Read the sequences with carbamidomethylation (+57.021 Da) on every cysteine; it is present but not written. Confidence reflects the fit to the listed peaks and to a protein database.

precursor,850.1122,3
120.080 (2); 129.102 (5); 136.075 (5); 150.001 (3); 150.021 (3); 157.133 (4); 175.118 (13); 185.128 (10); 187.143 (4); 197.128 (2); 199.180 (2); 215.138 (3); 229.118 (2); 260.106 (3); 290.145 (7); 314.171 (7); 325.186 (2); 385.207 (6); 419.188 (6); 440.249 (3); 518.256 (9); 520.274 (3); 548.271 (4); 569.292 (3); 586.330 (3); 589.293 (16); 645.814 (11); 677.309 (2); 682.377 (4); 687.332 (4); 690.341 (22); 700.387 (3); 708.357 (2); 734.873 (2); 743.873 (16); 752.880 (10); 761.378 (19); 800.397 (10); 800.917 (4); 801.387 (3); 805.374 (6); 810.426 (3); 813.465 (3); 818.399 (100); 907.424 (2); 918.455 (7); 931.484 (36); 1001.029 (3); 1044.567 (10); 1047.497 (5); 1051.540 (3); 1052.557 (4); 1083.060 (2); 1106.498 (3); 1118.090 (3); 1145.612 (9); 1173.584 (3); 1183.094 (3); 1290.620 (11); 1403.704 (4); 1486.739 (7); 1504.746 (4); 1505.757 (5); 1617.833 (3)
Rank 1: LAEAYEQIEKDLTLLGATAVEDR
Confidence: 99%
Matched intensity: 82% | Bond coverage: 20 of 22 | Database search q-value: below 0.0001 | Residues the ladder does not order: L1-A2, K10-D11
What each peak is:
136.075,immonium Y
157.133,a2+
175.118,y1+
185.128,b2+
187.143,int LT-CO
197.128,int LT-H2O
215.138,int LT
229.118,int DL
290.145,y2+
314.171,b3+
385.207,b4+
419.188,y3+
518.256,y4+
520.274,a5+
548.271,b5+
589.293,y5+
645.814,b11++
677.309,b6+
690.341,y6+
743.873,b13-H2O++
752.880,b13++
761.378,y7+
805.374,b7+
818.399,y8+
918.455,b8+
931.484,y9+
1001.029,y18++
1044.567,y10+
1047.497,b9+
1145.612,y11+
1173.584,y21-H2O++
1290.620,b11+
1403.704,b12+
1486.739,b13-H2O+
1504.746,b13+
1505.757,b13+ 13C
1617.833,b14+

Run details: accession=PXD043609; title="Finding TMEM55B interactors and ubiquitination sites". Sample: Homo sapiens. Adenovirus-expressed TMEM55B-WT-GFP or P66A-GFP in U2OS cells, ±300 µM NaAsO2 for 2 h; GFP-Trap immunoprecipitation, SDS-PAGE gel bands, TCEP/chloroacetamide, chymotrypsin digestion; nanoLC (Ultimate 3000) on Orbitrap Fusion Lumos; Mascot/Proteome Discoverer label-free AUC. Experimental condition: strain: U2OS; material: cells; genotype: overexpression of TMEM55B-GFP; extract: GFP immunoprecipitation, gel bands. Which instrument and fragmentation? Orbitrap Fusion Lumos and HCD.